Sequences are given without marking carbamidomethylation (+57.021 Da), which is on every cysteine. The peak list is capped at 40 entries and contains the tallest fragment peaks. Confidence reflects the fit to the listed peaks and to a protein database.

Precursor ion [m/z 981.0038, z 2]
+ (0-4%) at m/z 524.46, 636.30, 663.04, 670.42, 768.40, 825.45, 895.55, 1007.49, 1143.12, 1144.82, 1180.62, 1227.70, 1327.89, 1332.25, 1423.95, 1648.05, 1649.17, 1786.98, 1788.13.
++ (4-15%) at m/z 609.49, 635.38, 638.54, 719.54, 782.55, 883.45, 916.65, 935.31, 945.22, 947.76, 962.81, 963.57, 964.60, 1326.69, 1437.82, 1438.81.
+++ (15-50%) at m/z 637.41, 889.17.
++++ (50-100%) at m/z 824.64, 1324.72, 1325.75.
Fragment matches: [(635.38, "y5+"), (782.55, "y6+"), (1227.70, "y10+"), (1324.72, "y11+"), (663.04, "y11++"), (1437.82, "y12+"), (719.54, "y12++"), (1648.05, "y14+"), (824.64, "y14++"), (889.17, "y15++"), (524.46, "b5+"), (637.41, "b6+"), (1423.95, "b13+"), (1786.98, "b16+"), (609.49, "a6+"), (636.30, "y5+ isotope"), (638.54, "b6+ isotope"), (1325.75, "y11+ isotope"), (1438.81, "y12+ isotope"), (1649.17, "y14+ isotope"), (1788.13, "b16+ isotope")]
Rank 1: ALEPILPSENDFPYTVR
Assignment confidence: near certain
Calculated monoisotopic mass: 1959.9942 Da; Precursor mass error: -0.6 ppm; Bonds covered: 9 of 16; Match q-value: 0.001; Measured neutral mass: 1959.993 Da

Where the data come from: Source organism: Populus tremula x Populus alba. The study asks whether poplar LYM2 paralogs and PcLYM2-2 splice variants are made as proteins and bind chitin. Leaf protein extracts of soil-grown grey poplar were enriched on chitin magnetic beads, and the pull-downs were separated by SDS-PAGE, digested in-gel and analysed by LC-MS/MS; there is no control group. The sample: strain: INRA 717-1B4; material: leaf; extract: chitin bead affinity pull-down, SDS-PAGE gel slice in-gel tryptic digest. Proteins were proteolysed with trypsin. The measurements were made on LTQ Orbitrap Velos. Fragment m/z values are accurate only to about 0.5.